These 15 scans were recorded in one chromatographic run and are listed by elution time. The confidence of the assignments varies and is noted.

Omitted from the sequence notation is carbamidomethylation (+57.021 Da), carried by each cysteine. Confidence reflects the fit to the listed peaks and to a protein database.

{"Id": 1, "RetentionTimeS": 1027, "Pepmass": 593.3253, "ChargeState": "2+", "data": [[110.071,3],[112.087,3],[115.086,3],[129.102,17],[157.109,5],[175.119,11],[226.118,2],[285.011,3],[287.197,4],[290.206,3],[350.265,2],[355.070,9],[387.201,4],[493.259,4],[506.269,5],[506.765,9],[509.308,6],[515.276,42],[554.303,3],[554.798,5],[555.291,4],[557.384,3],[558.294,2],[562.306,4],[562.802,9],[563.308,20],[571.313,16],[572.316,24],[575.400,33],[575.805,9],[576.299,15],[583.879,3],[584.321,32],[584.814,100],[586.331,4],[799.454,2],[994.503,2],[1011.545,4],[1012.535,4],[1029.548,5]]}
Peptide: RTEGRPTVNR
Match probability: 65%
Alternative assignments: RTEGRPSVQR (prob. 10%)
Another sequence also explains some of the peaks.
Peak labels, taking the likeliest candidate: 584.814 p-NH3++; 515.276 y9++; 584.321 p-H2O++; 175.119 y1; 506.765 y9-NH3++; 157.109 y1-H2O; 506.269 b9++; 1029.548 y9; 1011.545 b9; 387.201 b3; 586.331 y5; 112.087 immonium R-NH3; 994.503 b9-NH3; 799.454 y7

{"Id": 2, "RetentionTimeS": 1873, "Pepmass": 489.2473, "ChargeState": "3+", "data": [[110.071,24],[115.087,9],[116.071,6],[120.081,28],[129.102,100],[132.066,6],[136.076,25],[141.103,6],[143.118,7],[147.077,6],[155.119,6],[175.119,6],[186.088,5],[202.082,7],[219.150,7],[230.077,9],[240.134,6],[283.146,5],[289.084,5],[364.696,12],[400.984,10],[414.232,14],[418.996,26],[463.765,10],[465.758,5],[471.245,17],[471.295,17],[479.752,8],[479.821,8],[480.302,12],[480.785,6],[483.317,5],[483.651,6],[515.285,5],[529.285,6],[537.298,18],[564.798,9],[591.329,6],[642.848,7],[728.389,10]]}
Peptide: NDYFVVHMKQKG
Match probability: 98%
Modifications: none
Theoretical neutral mass: 1464.7184 Da
Error: +1.2 ppm
Peak labels: 120.081 immonium F; 136.076 immonium Y; 110.071 immonium H; 537.298 y9++; 414.232 y7++; 364.696 y6++; 728.389 y6; 463.765 y8++; 230.077 b2; 202.082 a2; 591.329 y5

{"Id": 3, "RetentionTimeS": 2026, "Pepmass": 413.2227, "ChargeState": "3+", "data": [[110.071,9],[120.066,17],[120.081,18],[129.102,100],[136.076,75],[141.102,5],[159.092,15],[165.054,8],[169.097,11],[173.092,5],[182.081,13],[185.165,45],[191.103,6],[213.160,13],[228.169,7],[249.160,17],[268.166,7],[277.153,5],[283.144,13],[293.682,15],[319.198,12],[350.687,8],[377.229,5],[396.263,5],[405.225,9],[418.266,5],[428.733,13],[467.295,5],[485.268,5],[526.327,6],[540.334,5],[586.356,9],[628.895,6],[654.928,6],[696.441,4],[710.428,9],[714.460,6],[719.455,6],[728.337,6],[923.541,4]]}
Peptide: RTFWHKISY
Match probability: 80%
Alternative assignments: KVNDTAARLSY (prob. 5%)
Another sequence also explains some of the peaks.
Peak labels, taking the likeliest candidate: 136.076 immonium Y; 120.081 immonium F; 159.092 immonium W; 428.733 b6++; 182.081 y1; 405.225 b3; 110.071 immonium H; 485.268 b7++; 377.229 a3

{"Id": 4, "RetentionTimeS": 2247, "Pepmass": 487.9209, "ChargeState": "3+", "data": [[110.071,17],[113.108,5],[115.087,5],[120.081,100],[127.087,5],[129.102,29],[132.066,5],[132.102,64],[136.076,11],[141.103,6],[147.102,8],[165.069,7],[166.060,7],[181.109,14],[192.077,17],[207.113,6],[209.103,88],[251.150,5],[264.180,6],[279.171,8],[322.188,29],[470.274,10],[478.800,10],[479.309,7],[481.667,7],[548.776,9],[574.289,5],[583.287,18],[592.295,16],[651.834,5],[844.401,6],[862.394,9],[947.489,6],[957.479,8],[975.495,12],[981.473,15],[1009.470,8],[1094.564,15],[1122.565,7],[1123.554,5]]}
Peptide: AHLGGGSTSRATSFL
Match probability: 90%
Modifications: none
Theoretical neutral mass: 1460.7372 Da
Error: +2.5 ppm
Peak labels: 120.081 immonium F; 209.103 b2; 132.102 y1; 322.188 b3; 583.287 b13-H2O++; 110.071 immonium H; 592.295 b13++; 181.109 a2; 548.776 b12++; 279.171 y2; 1122.565 y12-H2O; 251.150 int HL

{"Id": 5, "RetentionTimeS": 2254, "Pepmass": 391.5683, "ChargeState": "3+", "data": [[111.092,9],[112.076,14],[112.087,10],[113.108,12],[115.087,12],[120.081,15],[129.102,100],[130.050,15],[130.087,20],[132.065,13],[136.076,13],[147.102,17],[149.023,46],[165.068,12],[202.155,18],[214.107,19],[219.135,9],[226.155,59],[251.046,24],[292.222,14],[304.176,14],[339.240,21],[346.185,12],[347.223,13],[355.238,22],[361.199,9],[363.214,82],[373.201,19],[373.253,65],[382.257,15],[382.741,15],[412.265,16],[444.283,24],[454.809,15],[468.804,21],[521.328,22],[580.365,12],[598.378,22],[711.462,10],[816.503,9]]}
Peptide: MPKIKMPKIS
Match probability: 70%
Alternative assignments: PKIKMPKISM (prob. 15%)
Another sequence also explains some of the peaks.
Peak labels, taking the likeliest candidate: 444.283 y4; 521.328 y9++; 598.378 b5; 580.365 b5-H2O; 816.503 y7; 219.135 y2

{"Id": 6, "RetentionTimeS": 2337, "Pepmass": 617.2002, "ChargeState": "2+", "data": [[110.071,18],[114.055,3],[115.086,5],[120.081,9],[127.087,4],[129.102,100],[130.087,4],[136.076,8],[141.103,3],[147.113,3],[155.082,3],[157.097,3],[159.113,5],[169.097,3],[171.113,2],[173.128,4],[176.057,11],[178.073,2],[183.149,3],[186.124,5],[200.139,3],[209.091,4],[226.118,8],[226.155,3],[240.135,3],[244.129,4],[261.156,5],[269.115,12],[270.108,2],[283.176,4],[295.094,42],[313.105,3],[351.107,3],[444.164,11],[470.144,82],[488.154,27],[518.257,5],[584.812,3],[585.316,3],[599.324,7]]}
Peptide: no confident match

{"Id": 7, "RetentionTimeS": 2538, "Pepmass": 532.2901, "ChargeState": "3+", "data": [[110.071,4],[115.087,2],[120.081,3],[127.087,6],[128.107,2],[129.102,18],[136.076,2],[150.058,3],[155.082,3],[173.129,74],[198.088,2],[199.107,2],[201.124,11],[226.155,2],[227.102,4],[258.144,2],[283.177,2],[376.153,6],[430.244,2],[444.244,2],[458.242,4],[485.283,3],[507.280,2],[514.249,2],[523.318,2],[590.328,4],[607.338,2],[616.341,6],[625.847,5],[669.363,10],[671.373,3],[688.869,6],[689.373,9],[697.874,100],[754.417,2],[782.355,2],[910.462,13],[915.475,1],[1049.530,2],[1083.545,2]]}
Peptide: SLGSALRPSTSRSLY
Match probability: 99%
Modifications: none
Theoretical neutral mass: 1593.8475 Da
Error: +0.6 ppm
Peak labels: 697.874 y13++; 173.129 a2; 910.462 y8; 201.124 b2; 669.363 y12++; 689.373 y13-H2O++ isotope; 688.869 y13-H2O++; 625.847 y11++; 590.328 y10++; 754.417 y14++; 136.076 immonium Y; 258.144 b3; 1049.530 y9-NH3; 607.338 b12++

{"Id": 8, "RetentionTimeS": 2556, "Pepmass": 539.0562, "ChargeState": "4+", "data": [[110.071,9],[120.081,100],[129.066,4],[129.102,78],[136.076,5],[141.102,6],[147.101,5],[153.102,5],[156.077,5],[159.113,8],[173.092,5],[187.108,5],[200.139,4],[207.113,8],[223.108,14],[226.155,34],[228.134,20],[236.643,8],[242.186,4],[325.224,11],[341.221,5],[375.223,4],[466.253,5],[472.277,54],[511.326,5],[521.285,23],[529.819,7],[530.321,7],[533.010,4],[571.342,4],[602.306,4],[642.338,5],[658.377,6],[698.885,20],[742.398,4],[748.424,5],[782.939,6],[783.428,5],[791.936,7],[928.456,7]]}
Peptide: LNLKGPKVKGDMDVSVPKVE
Match probability: 90%
Modifications: none
Theoretical neutral mass: 2152.1926 Da
Error: +1.4 ppm
Peak labels: 472.277 y4; 226.155 b4-H2O++; 228.134 b2; 698.885 b13++; 325.224 int PKV; 236.643 y4++; 791.936 b15++; 658.377 y6; 782.939 b15-H2O++; 748.424 b14++; 783.428 b15-NH3++; 466.253 b13+++; 341.221 b3; 571.342 y5; 375.223 y3; 200.139 a2

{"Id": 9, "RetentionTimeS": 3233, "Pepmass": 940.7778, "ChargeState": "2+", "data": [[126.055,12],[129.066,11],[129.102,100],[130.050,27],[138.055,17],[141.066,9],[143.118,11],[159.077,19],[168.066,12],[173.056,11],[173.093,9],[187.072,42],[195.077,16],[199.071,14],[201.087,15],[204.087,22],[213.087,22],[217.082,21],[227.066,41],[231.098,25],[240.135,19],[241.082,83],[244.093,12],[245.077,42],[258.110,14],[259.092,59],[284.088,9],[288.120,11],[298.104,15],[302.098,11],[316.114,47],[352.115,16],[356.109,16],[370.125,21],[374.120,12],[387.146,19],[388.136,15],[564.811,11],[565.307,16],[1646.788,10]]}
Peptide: unidentified

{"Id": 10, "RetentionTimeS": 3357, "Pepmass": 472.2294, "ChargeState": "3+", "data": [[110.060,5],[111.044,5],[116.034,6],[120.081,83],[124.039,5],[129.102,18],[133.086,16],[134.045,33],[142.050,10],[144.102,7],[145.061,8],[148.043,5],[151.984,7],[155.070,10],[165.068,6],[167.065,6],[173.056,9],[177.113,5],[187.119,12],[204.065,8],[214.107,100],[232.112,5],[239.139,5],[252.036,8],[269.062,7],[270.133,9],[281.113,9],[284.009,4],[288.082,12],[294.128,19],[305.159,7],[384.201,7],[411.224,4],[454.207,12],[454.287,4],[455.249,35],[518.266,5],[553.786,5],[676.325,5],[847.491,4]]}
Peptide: DGDFKIKCVAFD
Match probability: 90%
Modifications: only the fixed ones
Theoretical neutral mass: 1413.6599 Da
Error: +4.6 ppm
Peak labels: 120.081 immonium F; 134.045 y1; 288.082 b3; 281.113 y2; 173.056 b2; 145.061 a2; 116.034 y1-H2O; 676.325 b6

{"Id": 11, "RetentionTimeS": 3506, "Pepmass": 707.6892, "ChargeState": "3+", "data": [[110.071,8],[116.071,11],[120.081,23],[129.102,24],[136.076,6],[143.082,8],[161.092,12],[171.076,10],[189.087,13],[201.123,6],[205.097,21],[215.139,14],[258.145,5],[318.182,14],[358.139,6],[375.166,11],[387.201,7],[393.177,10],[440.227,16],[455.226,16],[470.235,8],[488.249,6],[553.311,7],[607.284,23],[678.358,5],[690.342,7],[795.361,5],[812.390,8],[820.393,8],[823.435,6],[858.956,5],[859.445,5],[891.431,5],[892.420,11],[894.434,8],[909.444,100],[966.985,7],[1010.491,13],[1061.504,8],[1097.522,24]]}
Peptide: STDTAVTNEWEKRLSTSPV
Match probability: 60%
Peak labels: 215.139 y2; 189.087 b2; 161.092 a2; 171.076 b2-H2O; 966.985 y17++; 823.435 y14++; 858.956 y15++
Probable second peptide in the scan: FGISTPGSDLHVNA (2+, m/z 707.85): 205.097 b2; 318.182 b3; 440.227 y4; 553.311 y5; 812.390 y8; 909.444 y9; 1010.491 y10; 1097.522 y11

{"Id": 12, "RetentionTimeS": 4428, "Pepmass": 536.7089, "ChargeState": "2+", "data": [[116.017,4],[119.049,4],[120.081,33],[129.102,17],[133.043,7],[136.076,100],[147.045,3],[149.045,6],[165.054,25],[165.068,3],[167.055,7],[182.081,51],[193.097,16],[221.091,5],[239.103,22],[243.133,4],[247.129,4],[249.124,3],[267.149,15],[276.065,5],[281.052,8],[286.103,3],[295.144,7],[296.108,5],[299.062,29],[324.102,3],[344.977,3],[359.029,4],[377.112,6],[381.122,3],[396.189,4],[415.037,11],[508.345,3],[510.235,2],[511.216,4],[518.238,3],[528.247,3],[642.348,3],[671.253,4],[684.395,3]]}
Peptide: ESCTCPVGY
Match probability: 35%
Peak labels: 136.076 immonium Y; 182.081 y1; 239.103 y2; 133.043 immonium C(cam); 377.112 b3; 221.091 y2-H2O

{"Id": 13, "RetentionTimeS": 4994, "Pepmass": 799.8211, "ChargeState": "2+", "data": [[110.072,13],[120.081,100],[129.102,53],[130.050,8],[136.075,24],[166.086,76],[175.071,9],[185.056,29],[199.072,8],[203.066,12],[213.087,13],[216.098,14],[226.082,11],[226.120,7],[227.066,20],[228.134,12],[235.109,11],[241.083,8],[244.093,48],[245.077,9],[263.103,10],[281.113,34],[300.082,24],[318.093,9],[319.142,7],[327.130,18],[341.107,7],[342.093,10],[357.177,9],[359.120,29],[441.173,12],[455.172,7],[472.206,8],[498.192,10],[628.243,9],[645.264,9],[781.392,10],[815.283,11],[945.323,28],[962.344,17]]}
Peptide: DSDPDNNGFINEDF
Match probability: 90%
Modifications: none
Theoretical neutral mass: 1597.6169 Da
Error: +6.7 ppm
Peak labels: 120.081 immonium F; 166.086 y1; 244.093 int NE; 281.113 y2; 359.120 int NED; 185.056 b2-H2O; 945.323 b9-NH3; 300.082 b3-H2O; 227.066 int ED-H2O; 327.130 int PDN; 962.344 b9; 216.098 int NE-CO; 213.087 int DP; 441.173 int PDNN; 203.066 b2; 228.134 int IN; 815.283 b8; 226.082 int NE-H2O; 498.192 int PDNNG; 263.103 y2-H2O; 318.093 b3; 175.071 a2; 645.264 int PDNNGF; 357.177 int INE; 245.077 int ED; 472.206 int INED; 341.107 int NED-H2O; 319.142 int NGF

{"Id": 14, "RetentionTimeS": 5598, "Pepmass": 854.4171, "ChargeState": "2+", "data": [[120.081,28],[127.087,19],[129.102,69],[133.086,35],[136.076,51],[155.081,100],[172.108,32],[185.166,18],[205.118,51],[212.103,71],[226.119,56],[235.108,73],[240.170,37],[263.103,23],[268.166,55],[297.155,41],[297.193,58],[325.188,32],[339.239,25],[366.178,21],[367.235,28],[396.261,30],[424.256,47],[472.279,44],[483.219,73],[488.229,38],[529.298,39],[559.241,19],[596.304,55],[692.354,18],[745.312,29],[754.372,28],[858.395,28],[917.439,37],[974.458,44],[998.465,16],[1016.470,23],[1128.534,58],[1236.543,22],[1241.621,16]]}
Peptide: DFPGAAGEISAYGPGLVS
Match probability: 90%
Modifications: none
Theoretical neutral mass: 1706.8152 Da
Error: +2.6 ppm
Peak labels: 483.219 int PGAAGE; 235.108 a2; 212.103 int GPG; 226.119 int PGA; 268.166 int PGL; 136.076 immonium Y; 205.118 y2; 472.279 y5; 297.155 int PGAA; 529.298 y6; 325.188 int GPGL; 745.312 b8; 120.081 immonium F; 367.235 int PGLV; 858.395 b9; 263.103 b2; 1016.470 b11; 1236.543 b13; 559.241 b6; 692.354 y7; 998.465 b11-H2O

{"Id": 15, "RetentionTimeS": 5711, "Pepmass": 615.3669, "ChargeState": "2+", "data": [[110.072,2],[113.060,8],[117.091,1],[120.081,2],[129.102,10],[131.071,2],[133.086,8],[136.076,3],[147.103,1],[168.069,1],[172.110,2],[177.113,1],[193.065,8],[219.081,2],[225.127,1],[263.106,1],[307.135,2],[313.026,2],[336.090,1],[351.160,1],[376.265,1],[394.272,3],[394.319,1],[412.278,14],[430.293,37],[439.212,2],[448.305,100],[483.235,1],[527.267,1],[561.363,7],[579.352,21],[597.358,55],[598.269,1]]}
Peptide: unassigned

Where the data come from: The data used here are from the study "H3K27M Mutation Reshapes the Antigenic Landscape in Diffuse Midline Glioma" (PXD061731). The sample derives from Homo sapiens. Sample conditions: strain: BT245; material: cells; genotype: H3K27M knockout (mutant H3F3A allele disrupted); health: diffuse midline glioma, H3K27-altered; treatment: untreated; medium: tumour stem medium; extract: HLA class I immunoprecipitation (W6/32). No protease was added before measurement. The spectra come from Orbitrap Exploris 480, and fragmentation was by HCD.